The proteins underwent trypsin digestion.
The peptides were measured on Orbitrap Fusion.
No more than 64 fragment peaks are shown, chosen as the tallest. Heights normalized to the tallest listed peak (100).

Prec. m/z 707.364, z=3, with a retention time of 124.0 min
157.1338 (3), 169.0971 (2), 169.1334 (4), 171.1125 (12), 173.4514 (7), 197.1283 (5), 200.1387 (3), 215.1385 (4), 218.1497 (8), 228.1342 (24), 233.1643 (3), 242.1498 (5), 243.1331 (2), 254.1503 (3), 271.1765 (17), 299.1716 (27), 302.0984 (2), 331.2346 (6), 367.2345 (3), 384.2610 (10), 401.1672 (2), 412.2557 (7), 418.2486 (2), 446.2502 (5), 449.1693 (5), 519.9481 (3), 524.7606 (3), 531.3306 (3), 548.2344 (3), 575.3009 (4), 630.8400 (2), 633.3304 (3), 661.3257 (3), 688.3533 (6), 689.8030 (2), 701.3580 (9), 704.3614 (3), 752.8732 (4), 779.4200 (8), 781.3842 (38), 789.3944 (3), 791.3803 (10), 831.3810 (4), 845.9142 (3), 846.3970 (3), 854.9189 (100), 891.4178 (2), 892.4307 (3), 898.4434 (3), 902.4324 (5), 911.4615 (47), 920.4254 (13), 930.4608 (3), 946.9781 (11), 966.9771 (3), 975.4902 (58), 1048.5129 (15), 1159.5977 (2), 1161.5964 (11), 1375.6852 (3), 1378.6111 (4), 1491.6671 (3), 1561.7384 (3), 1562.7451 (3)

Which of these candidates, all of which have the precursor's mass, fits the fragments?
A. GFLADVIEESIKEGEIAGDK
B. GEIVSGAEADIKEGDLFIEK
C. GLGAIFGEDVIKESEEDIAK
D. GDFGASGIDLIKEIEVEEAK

C
Count of matched b and y ions: 0 for A, 1 for B, 21 for C and 2 for D.

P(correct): 99%
Peak annotations: [(171.11, "b2"), (200.14, "a3"), (218.15, "y2"), (228.13, "b3"), (242.15, "int(LGA)"), (271.18, "a4"), (299.17, "b4"), (302.10, "int(GED)"), (331.23, "y3"), (384.26, "a5"), (401.17, "int(GEDV)"), (412.26, "b5"), (449.17, "int(FGED)"), (524.76, "y9^2+"), (575.30, "y5"), (630.84, "y11^2+"), (688.35, "y12^2+"), (701.36, "prec-H2O^3+"), (752.87, "y13^2+"), (781.38, "y14^2+"), (791.38, "y7"), (845.91, "y15-H2O^2+"), (846.40, "y15-NH3^2+"), (854.92, "y15^2+"), (911.46, "y16^2+"), (920.43, "y8"), (946.98, "y17^2+"), (966.98, "y18-NH3^2+"), (975.49, "y18^2+"), (1048.51, "y9"), (1161.60, "y10"), (1375.69, "y12")]